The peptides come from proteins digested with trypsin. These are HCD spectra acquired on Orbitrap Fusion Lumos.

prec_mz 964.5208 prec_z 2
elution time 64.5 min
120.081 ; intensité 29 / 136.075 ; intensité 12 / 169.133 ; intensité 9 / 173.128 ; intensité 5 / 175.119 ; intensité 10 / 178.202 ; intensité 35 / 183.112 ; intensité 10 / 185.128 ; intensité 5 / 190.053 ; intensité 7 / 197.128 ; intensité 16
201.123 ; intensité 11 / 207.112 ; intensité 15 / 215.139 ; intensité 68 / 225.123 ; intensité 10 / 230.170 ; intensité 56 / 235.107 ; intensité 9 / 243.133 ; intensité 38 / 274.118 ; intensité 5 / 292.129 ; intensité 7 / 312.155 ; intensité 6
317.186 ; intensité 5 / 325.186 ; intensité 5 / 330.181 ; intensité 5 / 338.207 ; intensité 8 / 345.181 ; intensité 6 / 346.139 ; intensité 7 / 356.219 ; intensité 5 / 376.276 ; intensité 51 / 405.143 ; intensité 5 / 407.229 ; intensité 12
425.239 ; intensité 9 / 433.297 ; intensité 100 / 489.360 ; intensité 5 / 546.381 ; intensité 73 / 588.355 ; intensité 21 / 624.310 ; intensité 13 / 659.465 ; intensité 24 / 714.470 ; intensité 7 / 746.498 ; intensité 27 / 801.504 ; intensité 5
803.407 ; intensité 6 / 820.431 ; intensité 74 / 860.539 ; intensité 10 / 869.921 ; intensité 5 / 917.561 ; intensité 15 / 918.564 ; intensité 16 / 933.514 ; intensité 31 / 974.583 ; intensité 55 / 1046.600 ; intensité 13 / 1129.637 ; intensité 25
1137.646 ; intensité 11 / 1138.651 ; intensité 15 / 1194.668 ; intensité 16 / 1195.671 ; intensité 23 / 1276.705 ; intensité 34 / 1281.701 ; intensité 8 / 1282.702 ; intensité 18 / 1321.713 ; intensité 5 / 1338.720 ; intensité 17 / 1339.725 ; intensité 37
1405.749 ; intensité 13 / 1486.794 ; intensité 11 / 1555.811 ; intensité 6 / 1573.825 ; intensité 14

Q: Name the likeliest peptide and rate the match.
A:
- EIISFGSGYGGNSLLGK[+229.1629] [0.99]

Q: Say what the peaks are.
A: 120.08 F immonium | 136.08 Y immonium | 173.13 int IS-CO | 183.11 int IS-H2O | 201.12 int IS | 207.11 int SF-CO | 215.14 a2 | 225.12 b2-H2O | 230.17 whole tag | 235.11 int SF | 243.13 b2 | 274.12 int SFG-H2O | 292.13 int SFG | 338.21 b3-H2O | 356.22 b3 | 376.28 y1 | 425.24 b4-H2O | 433.30 y2 | 546.38 y3 | 659.47 y4 | 746.50 y5 | 860.54 y6 | 917.56 y7 | 918.56 y7+i | 974.58 y8 | 1137.65 y9 | 1138.65 y9+i | 1194.67 y10 | 1195.67 y10+i | 1281.70 y11 | 1338.72 y12

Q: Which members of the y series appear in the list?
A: y1, y2, y3, y4, y5, y6, y7, y8, y9, y10, y11 and y12.

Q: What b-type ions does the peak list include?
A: b2 and b3.

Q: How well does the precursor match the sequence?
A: Compared with the calculated m/z (964.5200), the error amounts to +0.9 ppm.

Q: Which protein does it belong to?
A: Phosphoenolpyruvate carboxykinase, cytosolic [GTP] (Pck1, Q9Z2V4), residues 227 to 243.